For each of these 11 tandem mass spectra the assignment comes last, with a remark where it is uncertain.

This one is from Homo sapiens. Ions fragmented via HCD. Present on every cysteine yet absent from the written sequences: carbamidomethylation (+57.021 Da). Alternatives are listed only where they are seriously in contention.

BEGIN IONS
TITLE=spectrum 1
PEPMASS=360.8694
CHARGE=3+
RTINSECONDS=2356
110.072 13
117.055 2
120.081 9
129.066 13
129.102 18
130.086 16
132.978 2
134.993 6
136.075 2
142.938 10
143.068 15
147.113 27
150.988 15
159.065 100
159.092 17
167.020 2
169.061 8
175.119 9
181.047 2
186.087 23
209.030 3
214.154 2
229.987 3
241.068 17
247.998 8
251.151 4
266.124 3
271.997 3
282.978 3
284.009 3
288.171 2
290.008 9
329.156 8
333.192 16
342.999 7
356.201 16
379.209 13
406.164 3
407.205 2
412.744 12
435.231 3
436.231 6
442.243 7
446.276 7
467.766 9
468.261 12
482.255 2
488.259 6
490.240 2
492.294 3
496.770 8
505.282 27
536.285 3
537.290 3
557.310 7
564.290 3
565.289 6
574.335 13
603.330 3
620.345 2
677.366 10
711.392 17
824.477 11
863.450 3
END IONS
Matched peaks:
* 147.113 = y1
* 333.192 = y2
* 446.276 = y3
* 574.335 = y4
* 711.392 = y5
* 356.201 = y5²⁺
* 824.477 = y6
* 412.744 = y6²⁺
* 505.282 = y8²⁺
* 129.066 = b2
* 129.102 = y1-H2O
* 130.086 = y1-NH3
* 557.310 = y4-NH3
* 468.261 = y7-NH3²⁺
* 496.770 = y8-NH3²⁺
* 490.240 = b5-NH3
* 379.209 = internal-QLH
* 436.231 = internal-GQLH
* 492.294 = internal-LHQL
* 565.289 = internal-HQLW
* 110.072 = imm H
* 159.092 = imm W
Putative peptide: AGQLHQLWK (99%)
Formula: C50H77N15O12
Calculated mass: 1079.5876 Da
Protein's organism: Homo sapiens

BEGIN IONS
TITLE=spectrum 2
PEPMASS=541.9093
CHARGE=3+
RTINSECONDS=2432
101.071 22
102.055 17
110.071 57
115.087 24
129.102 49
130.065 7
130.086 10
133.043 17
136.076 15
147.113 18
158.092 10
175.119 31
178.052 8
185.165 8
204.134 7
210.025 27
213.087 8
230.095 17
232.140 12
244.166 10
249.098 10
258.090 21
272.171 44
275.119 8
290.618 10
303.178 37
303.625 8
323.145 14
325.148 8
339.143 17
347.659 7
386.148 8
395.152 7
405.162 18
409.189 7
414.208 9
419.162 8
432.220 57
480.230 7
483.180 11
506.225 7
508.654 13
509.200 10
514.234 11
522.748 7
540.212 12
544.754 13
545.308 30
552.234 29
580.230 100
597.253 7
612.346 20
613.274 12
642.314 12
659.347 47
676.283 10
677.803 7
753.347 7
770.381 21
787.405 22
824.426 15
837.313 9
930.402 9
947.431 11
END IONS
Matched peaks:
* 175.119 = y1
* 232.140 = y2
* 303.178 = y3
* 432.220 = y4
* 545.308 = y5
* 659.347 = y6
* 787.405 = y7
* 947.431 = y8
* 522.748 = y9²⁺
* 258.090 = b2
* 395.152 = b3
* 580.230 = b6
* 290.618 = b6²⁺
* 339.143 = b7²⁺
* 837.313 = b8
* 419.162 = b8²⁺
* 540.212 = b10²⁺
* 158.092 = y1-NH3
* 414.208 = y4-H2O
* 642.314 = y6-NH3
* 770.381 = y7-NH3
* 930.402 = y8-NH3
* 514.234 = y9-NH3²⁺
* 230.095 = a2
* 552.234 = a6
* 323.145 = internal-HGGA
* 386.148 = internal-PCQ
* 613.274 = internal-PCQNL
* 101.071 = imm Q
* 102.055 = imm E
* 110.071 = imm H
* 133.043 = imm C(cam)
Putative peptide: PCHGGAPCQNLEAGR (99%)
Formula: C64H102N24O22S2
Calculated mass: 1622.7042 Da
Protein's organism: Homo sapiens

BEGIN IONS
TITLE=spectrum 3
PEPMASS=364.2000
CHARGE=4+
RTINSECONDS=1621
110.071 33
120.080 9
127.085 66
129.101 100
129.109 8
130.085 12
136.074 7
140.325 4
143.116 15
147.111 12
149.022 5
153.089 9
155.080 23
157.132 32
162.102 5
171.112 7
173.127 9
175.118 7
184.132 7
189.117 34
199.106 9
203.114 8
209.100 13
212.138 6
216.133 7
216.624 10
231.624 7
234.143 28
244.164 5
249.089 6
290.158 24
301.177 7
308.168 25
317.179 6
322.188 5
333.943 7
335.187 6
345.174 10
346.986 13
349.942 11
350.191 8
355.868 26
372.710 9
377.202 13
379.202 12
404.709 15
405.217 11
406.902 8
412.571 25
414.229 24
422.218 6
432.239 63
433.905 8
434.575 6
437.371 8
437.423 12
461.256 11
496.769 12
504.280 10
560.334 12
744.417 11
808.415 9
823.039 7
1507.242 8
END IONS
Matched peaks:
* 147.111 = y1
* 234.143 = y2
* 335.187 = y3
* 432.239 = y4
* 216.624 = y4²⁺
* 560.334 = y5
* 808.415 = y7
* 404.709 = y7²⁺
* 461.256 = y8²⁺
* 496.769 = y9²⁺
* 377.202 = y10³⁺
* 433.905 = y12³⁺
* 349.942 = y13⁴⁺
* 155.080 = b2
* 231.624 = b5²⁺
* 129.101 = y1-H2O
* 130.085 = y1-NH3
* 216.133 = y2-H2O
* 317.179 = y3-H2O
* 414.229 = y4-H2O
* 744.417 = y7-CH4SO
* 372.710 = y7-CH4SO²⁺
* 127.085 = a2
* 308.168 = internal-GLH
* 379.202 = internal-GLHA
* 405.217 = internal-PGLH
* 110.071 = imm H
* 350.191 = y13⁴⁺ isotope
Putative peptide: GPGLHAITM[Oxidation]KPTSK (99%)
Formula: C63H108N18O19S
Calculated mass: 1452.7759 Da

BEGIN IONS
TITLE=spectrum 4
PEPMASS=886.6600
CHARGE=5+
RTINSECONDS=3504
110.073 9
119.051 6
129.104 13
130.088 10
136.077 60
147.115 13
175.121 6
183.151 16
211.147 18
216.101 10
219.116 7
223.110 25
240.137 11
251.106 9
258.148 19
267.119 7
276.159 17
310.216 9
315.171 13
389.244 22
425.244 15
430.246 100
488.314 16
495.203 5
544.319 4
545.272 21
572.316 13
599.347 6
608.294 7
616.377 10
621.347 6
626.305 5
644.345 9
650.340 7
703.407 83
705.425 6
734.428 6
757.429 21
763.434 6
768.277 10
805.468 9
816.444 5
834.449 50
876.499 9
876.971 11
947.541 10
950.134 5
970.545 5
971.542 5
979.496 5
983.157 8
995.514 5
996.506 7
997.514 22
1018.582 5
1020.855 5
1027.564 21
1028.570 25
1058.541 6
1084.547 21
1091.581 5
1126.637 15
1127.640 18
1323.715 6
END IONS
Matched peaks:
* 175.121 = y1
* 430.246 = y4
* 545.272 = y5
* 644.345 = y6
* 757.429 = y7
* 970.545 = y9
* 1027.564 = y10
* 1126.637 = y11
* 315.171 = b5-H2O²⁺
* 258.148 = a2
* 425.244 = internal-LVDP
* 971.542 = y9 isotope
* 1028.570 = y10 isotope
* 1127.640 = y11 isotope
Putative peptide: [Acetyl]-KDFLTGMCLFLQSLRQKQPERLCSGPGIVGNVLVDPSAR (60%); or none of these (40%)

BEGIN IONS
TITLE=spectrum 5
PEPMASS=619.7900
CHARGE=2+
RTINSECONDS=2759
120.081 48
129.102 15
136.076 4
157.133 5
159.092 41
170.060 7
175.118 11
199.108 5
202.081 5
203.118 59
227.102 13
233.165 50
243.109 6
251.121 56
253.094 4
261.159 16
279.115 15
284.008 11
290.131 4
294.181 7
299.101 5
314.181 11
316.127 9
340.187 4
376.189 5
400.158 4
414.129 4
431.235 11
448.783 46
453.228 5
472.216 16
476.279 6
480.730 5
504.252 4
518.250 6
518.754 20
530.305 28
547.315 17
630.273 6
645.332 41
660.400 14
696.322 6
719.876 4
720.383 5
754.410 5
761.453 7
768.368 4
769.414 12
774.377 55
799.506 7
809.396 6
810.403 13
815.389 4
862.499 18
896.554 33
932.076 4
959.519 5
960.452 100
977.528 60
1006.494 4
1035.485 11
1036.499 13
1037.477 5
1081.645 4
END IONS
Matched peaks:
* 175.118 = y1
* 431.235 = y3
* 530.305 = y4
* 645.332 = y5
* 774.377 = y6
* 960.452 = y7
* 480.730 = y7²⁺
* 279.115 = b2
* 472.216 = y7-NH3²⁺
* 251.121 = a2
* 316.127 = internal-WE
* 120.081 = imm F
* 159.092 = imm W
Putative peptide: FMWEDVQQR (90%)
Formula: C55H79N15O16S
Calculated mass: 1237.5550 Da
Protein's organism: Homo sapiens

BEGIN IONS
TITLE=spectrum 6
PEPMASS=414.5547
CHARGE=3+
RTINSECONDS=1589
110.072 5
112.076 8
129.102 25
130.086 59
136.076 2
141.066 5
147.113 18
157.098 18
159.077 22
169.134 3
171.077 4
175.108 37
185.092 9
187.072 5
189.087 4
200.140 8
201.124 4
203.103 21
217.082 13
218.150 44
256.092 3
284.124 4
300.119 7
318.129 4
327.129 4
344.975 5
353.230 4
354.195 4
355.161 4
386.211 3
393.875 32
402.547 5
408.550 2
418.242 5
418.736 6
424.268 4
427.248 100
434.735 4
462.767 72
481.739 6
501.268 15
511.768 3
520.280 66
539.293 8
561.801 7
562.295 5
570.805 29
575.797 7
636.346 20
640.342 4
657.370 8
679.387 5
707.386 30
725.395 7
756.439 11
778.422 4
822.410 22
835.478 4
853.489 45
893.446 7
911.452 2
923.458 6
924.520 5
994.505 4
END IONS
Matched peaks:
* 147.113 = y1
* 218.150 = y2
* 501.268 = y5
* 657.370 = y6
* 756.439 = y7
* 853.489 = y8
* 427.248 = y8²⁺
* 924.520 = y9
* 462.767 = y9²⁺
* 520.280 = y10²⁺
* 570.805 = y11²⁺
* 203.103 = b2
* 318.129 = b3
* 129.102 = y1-H2O
* 130.086 = y1-NH3
* 200.140 = y2-H2O
* 201.124 = y2-NH3
* 640.342 = y6-NH3
* 835.478 = y8-H2O
* 418.242 = y8-H2O²⁺
* 418.736 = y8-NH3²⁺
* 511.768 = y10-NH3²⁺
* 561.801 = y11-H2O²⁺
* 562.295 = y11-NH3²⁺
* 185.092 = b2-H2O
* 300.119 = b3-H2O
* 175.108 = a2
* 408.550 = prec-H2O³⁺
* 159.077 = internal-DA-CO
* 187.072 = internal-DA
* 189.087 = internal-TD-CO
* 217.082 = internal-TD
* 284.124 = internal-DAP
* 353.230 = internal-PVR
* 355.161 = internal-PGEA
* 424.268 = internal-APVR
* 636.346 = internal-PVRPGE
Putative peptide: TTDAPVRPGEAK (99%)
Formula: C52H88N16O19
Calculated mass: 1240.6412 Da

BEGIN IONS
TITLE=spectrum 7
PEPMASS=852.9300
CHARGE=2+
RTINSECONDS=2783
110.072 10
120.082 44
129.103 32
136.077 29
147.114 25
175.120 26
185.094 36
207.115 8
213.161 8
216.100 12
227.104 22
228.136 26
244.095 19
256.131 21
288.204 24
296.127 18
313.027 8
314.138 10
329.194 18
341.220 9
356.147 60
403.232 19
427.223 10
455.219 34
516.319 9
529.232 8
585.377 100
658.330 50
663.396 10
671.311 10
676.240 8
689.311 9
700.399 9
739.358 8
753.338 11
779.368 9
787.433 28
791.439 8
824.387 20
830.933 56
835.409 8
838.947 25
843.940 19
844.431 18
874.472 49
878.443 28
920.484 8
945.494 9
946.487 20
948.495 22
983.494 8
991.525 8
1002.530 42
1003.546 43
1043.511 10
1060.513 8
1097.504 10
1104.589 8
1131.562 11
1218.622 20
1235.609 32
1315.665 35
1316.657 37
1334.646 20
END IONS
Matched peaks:
* 175.120 = y1
* 288.204 = y2
* 585.377 = y5
* 700.399 = y6
* 787.433 = y7
* 874.472 = y8
* 945.494 = y9
* 1002.530 = y10
* 1131.562 = y11
* 1315.665 = y13
* 658.330 = y13²⁺
* 216.100 = internal-GAS
* 296.127 = internal-PSE-H2O
* 314.138 = internal-PSE
* 427.223 = internal-LPSE
* 529.232 = internal-PSEGAS
* 120.082 = imm F
* 1316.657 = y13 isotope
Putative peptide: [Acetyl]-SFLPSEGASSDPVTLR (99%)
Formula: C74H117N19O27
Calculated mass: 1703.8366 Da
Protein's organism: Homo sapiens

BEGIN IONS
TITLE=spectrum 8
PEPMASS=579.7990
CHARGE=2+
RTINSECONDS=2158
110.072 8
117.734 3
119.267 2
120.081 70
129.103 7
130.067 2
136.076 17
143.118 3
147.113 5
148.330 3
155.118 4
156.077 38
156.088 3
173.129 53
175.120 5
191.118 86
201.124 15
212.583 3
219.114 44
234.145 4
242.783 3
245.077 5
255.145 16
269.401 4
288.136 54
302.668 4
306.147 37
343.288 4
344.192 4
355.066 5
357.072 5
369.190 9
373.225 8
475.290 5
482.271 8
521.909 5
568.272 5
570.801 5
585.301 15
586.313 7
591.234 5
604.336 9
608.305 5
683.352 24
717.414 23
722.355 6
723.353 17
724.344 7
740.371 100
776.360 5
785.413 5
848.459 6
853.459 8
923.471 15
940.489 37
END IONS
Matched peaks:
* 156.077 = y1
* 255.145 = y2
* 369.190 = y3
* 482.271 = y4
* 683.352 = y6
* 740.371 = y7
* 853.459 = y8
* 940.489 = y9
* 219.114 = b2
* 306.147 = b3
* 722.355 = y7-H2O
* 723.353 = y7-NH3
* 923.471 = y9-NH3
* 288.136 = b3-H2O
* 191.118 = a2
* 570.801 = prec-H2O²⁺
* 173.129 = internal-SI-CO
* 201.124 = internal-SI
* 110.072 = imm H
* 120.081 = imm F
Putative peptide: AFSIGSNLNVH (99%)
Formula: C51H79N15O16
Calculated mass: 1157.5829 Da
Protein's organism: Homo sapiens

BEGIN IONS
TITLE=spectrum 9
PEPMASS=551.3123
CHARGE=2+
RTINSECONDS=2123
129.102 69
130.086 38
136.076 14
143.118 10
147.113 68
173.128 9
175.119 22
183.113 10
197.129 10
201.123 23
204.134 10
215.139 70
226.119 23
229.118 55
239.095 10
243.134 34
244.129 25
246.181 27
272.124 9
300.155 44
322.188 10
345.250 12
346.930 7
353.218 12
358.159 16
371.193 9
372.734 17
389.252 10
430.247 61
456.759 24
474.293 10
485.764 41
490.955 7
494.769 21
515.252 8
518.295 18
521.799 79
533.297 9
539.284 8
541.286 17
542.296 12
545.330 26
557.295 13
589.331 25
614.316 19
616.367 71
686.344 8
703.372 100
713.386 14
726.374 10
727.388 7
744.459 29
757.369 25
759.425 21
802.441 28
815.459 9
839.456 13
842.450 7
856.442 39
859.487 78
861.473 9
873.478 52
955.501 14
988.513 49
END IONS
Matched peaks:
* 147.113 = y1
* 246.181 = y2
* 345.250 = y3
* 474.293 = y4
* 545.330 = y5
* 616.367 = y6
* 744.459 = y7
* 372.734 = y7²⁺
* 859.487 = y8
* 430.247 = y8²⁺
* 494.769 = y9²⁺
* 243.134 = b2
* 358.159 = b3
* 557.295 = b5
* 757.369 = b7
* 856.442 = b8
* 955.501 = b9
* 129.102 = y1-H2O
* 130.086 = y1-NH3
* 485.764 = y9-H2O²⁺
* 539.284 = b5-H2O
* 215.139 = a2
* 201.123 = internal-EV-CO
* 229.118 = internal-EV
* 244.129 = internal-DK
* 272.124 = internal-AAE
* 300.155 = internal-AEV
* 371.193 = internal-AAEV
Putative peptide: LEDKAAEVVK (99%)
Formula: C48H84N12O17
Calculated mass: 1100.6077 Da
Protein's organism: Homo sapiens

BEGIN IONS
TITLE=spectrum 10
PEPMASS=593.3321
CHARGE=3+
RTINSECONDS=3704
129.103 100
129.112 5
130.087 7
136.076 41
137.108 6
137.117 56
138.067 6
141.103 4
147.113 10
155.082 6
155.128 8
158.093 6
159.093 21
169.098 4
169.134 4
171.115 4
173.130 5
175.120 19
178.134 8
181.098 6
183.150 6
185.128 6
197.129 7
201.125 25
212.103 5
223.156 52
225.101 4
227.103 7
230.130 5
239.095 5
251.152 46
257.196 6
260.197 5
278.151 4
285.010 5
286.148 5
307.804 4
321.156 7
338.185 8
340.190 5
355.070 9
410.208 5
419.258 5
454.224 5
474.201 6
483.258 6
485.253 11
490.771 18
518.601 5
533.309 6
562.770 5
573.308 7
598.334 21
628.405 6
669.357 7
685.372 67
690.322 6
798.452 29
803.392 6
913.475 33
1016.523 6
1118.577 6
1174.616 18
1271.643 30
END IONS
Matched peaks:
* 175.120 = y1
* 338.185 = y2
* 485.253 = y3
* 598.334 = y4
* 685.372 = y5
* 798.452 = y6
* 913.475 = y7
* 1271.643 = y11
* 251.152 = b2
* 490.771 = b9²⁺
* 158.093 = y1-NH3
* 321.156 = y2-NH3
* 223.156 = a2
* 155.082 = internal-PG
* 173.130 = internal-IS-CO
* 201.125 = internal-IS
* 212.103 = internal-PGG
* 474.201 = internal-PGGFD
* 136.076 = imm Y
Putative peptide: HLKKPGGFDISLFYR (99%)
Formula: C85H128N22O20
Calculated mass: 1776.9675 Da
Protein's organism: Homo sapiens

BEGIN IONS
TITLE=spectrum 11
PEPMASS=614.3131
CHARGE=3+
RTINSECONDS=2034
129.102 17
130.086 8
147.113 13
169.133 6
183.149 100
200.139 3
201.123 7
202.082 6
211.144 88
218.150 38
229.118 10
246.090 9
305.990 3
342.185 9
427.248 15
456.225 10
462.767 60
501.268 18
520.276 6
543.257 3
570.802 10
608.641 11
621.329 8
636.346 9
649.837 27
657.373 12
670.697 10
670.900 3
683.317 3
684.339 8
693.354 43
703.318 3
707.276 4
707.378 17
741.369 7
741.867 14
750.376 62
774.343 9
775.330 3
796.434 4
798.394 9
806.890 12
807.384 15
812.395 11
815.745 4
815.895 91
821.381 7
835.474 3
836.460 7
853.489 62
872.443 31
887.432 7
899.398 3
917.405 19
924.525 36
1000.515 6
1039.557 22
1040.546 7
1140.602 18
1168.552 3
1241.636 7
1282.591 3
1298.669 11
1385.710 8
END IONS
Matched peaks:
* 147.113 = y1
* 218.150 = y2
* 501.268 = y5
* 657.373 = y6
* 853.489 = y8
* 427.248 = y8²⁺
* 924.525 = y9
* 462.767 = y9²⁺
* 1039.557 = y10
* 520.276 = y10²⁺
* 1140.602 = y11
* 570.802 = y11²⁺
* 621.329 = y12²⁺
* 1298.669 = y13
* 649.837 = y13²⁺
* 1385.710 = y14
* 693.354 = y14²⁺
* 750.376 = y15²⁺
* 815.895 = y16²⁺
* 872.443 = y17²⁺
* 211.144 = b2
* 342.185 = b3
* 456.225 = b4
* 543.257 = b5
* 917.405 = b9
* 812.395 = b16²⁺
* 129.102 = y1-H2O
* 130.086 = y1-NH3
* 200.139 = y2-H2O
* 201.123 = y2-NH3
* 835.474 = y8-H2O
* 836.460 = y8-NH3
* 741.369 = y15-H2O²⁺
* 741.867 = y15-NH3²⁺
* 806.890 = y16-H2O²⁺
* 807.384 = y16-NH3²⁺
* 683.317 = b7-H2O
* 899.398 = b9-H2O
* 183.149 = a2
* 608.641 = prec-NH3³⁺
* 202.082 = internal-NS
* 246.090 = internal-MN
* 636.346 = internal-PVRPGE
Putative peptide: PLMNSGTTDAPVRPGEAK (99%)
Formula: C77H129N23O27S
Calculated mass: 1839.9149 Da